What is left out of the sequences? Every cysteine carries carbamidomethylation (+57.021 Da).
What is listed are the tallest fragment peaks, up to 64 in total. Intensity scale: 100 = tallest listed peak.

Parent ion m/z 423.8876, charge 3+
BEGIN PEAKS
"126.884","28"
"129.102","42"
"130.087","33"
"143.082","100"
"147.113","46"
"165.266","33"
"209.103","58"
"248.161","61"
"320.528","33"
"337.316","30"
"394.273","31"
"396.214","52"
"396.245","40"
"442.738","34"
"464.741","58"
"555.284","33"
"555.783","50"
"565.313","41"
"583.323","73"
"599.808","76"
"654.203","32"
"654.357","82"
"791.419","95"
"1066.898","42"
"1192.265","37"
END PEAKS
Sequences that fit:
1) AAQAHHAPTHTK 99%
Modified residues: none; Chemical formula: C54H84N20O16; Calculated mass: 1268.6374 Da; Share of listed intensity explained: 69%; Bond coverage: 8 of 11; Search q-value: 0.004; Protein: Large ribosomal subunit protein eL36 (LOC113493830, A0A7E5VHH9); Residues: 111-122; Neutral mass: 1268.641 Da; Order not shown by the fragments: Q3-A4, P8-H10
Interpreted peaks: 143.082 b2, 791.419 y7, 654.357 y6, 599.808 y11^2, 583.323 y5, 248.161 y2, 209.103 internal-AH, 464.741 y8^2, 396.214 y7^2, 147.113 y1, 129.102 y1-H2O, 565.313 y5-H2O, 130.087 y1-NH3, 555.284 y10-H2O^2

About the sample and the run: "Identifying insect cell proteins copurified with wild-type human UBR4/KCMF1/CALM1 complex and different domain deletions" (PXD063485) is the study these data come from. Organism(s): Trichoplusia ni. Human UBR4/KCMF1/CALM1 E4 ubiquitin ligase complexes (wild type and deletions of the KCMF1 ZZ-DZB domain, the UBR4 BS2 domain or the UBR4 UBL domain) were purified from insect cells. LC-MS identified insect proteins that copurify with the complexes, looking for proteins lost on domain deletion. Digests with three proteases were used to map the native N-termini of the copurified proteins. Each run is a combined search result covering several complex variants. Recorded for this sample: strain: High Five cells; material: purified recombinant human UBR4/KCMF1/CALM1 complex with copurified insect proteins; extract: HisTrap affinity and size-exclusion purification. The enzyme used for digestion was trypsin. Instrument: Orbitrap Exploris 480; fragmentation: HCD.